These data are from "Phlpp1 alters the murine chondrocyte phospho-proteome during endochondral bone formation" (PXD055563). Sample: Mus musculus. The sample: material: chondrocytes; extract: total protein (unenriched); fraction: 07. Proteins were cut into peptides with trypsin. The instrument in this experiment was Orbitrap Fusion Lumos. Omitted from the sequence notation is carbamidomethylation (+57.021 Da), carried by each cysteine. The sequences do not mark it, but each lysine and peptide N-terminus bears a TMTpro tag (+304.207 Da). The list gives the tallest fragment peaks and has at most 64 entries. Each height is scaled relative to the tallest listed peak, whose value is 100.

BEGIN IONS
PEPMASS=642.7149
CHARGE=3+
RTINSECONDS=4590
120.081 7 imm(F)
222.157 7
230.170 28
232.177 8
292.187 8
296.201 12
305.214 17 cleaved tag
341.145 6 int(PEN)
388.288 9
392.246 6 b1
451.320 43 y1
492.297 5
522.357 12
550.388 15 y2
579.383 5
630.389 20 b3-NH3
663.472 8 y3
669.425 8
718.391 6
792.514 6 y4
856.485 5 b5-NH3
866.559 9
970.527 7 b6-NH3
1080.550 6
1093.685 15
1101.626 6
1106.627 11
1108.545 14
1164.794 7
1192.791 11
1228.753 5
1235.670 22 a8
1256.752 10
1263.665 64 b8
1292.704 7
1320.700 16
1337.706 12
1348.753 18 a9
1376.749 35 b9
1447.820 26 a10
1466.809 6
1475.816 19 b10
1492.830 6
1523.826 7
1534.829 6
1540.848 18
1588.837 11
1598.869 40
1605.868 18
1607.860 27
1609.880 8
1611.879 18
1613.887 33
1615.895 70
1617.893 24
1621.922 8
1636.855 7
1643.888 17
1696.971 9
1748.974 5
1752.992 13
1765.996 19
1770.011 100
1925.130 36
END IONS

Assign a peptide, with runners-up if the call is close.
{"SVRPENFELVK": "99%"}

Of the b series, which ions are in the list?
b1, b8, b9 and b10.

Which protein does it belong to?
Matrilin-1 (Matn1, P51942), residues 289 to 299.

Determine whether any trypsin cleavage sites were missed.
There are none.